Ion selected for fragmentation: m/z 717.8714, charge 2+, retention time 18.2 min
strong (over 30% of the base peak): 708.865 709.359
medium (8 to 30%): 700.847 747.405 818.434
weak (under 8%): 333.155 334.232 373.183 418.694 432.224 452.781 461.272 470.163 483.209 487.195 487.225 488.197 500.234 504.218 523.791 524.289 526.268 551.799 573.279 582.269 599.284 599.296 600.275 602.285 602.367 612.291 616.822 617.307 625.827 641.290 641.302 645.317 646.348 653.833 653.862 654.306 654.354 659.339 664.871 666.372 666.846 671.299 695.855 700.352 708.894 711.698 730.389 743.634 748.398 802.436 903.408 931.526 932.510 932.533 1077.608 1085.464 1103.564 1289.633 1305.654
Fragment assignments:
- y4, 461.272
- y6 +NA, 646.348
- y7 +T, 747.405
- y8 +A, 818.434
- y9 +I, 931.526
- y11^2 +GN, 551.799
- y13^2 +GF, 653.833
- b3 +QGF, 333.155
- b5 +GN, 504.218
- b6 +I, 617.307
- y12-NH3^2, 616.822
- y13-NH3, 1289.633
- y13-NH3^2, 645.317
- b5-NH3, 487.195
- b6-H2O, 599.296
- b6-NH3, 600.275
- prec-H2O^2, 708.865
- prec-NH3^2, 709.359
- FGNI internal, 432.224
- y9 iso1, 932.533
ID: QGFGNIATNAEGKK (99%)
Theoretical neutral mass: 1433.7263 Da | Precursor error: +1.4 ppm | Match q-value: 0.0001 | Neutral mass: 1433.728 Da

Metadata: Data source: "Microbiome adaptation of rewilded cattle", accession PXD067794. The biological material was derived from Bos taurus. Sample conditions: material: feces; setting: rewilded free-ranging herd, forest and coastal foraging; extract: microbial cell protein, in-gel tryptic digest. Proteolysis was carried out with trypsin. Recorded on timsTOF Pro.